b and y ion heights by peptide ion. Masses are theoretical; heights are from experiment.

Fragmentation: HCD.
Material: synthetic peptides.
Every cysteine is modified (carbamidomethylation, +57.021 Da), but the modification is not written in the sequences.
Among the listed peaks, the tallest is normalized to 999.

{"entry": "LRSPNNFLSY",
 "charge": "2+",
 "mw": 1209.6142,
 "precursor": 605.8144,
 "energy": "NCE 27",
 "peakList": [[182.081, 430, "y1"], [269.113, 999, "y2"], [270.192, 60, "b2"], [341.685, 60, "b6²⁺"], [357.224, 30, "b3"], [382.197, 80, "y3"], [415.219, 340, "b7²⁺"], [471.761, 240, "b8²⁺"], [515.277, 330, "b9²⁺"], [529.266, 30, "y4"], [568.320, 50, "b5"], [682.363, 240, "b6"], [829.432, 589, "b7"], [854.404, 10, "y7"], [941.436, 30, "y8"], [942.516, 919, "b8"], [1029.548, 230, "b9"], [1097.537, 20, "y9"]]}

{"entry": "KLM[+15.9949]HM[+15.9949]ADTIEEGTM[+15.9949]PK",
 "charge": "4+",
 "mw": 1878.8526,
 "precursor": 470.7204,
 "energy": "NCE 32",
 "peakList": [[147.113, 170, "y1"], [244.166, 899, "y2"], [246.628, 30, "y4²⁺"], [320.814, 50, "b8³⁺"], [337.162, 130, "b5²⁺"], [372.680, 120, "b6²⁺"], [391.201, 210, "y3"], [430.194, 849, "b7²⁺"], [480.717, 999, "b8²⁺"], [492.249, 160, "y4"], [526.281, 100, "b4"], [537.260, 160, "b9²⁺"], [549.270, 769, "y5"], [601.781, 70, "b10²⁺"], [666.302, 30, "b11²⁺"], [673.316, 60, "b5"], [678.313, 460, "y6"], [744.353, 80, "b6"], [807.355, 170, "y7"], [859.380, 90, "b7"], [960.428, 210, "b8"], [1073.512, 30, "b9"]]}

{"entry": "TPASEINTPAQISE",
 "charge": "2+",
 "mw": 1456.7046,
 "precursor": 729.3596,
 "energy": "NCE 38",
 "peakList": [[148.060, 529, "y1"], [199.108, 180, "b2"], [235.092, 999, "y2"], [270.145, 190, "b3"], [348.177, 70, "y3"], [357.177, 220, "b4"], [476.235, 20, "y4"], [486.219, 420, "b5"], [547.272, 30, "y5"], [599.304, 320, "b6"], [644.325, 50, "y6"], [713.346, 340, "b7"], [814.394, 440, "b8"], [911.447, 20, "b9"], [982.484, 100, "b10"], [1110.543, 50, "b11"]]}

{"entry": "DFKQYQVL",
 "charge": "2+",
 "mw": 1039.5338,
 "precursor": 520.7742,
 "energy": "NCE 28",
 "peakList": [[132.102, 659, "y1"], [231.170, 639, "y2"], [263.103, 200, "b2"], [341.663, 90, "b5²⁺"], [359.229, 30, "y3"], [391.198, 130, "b3"], [405.693, 509, "b6²⁺"], [455.227, 70, "b7²⁺"], [519.256, 300, "b4"], [650.351, 10, "y5"], [682.320, 450, "b5"], [778.446, 310, "y6"], [810.378, 999, "b6"], [909.446, 320, "b7"]]}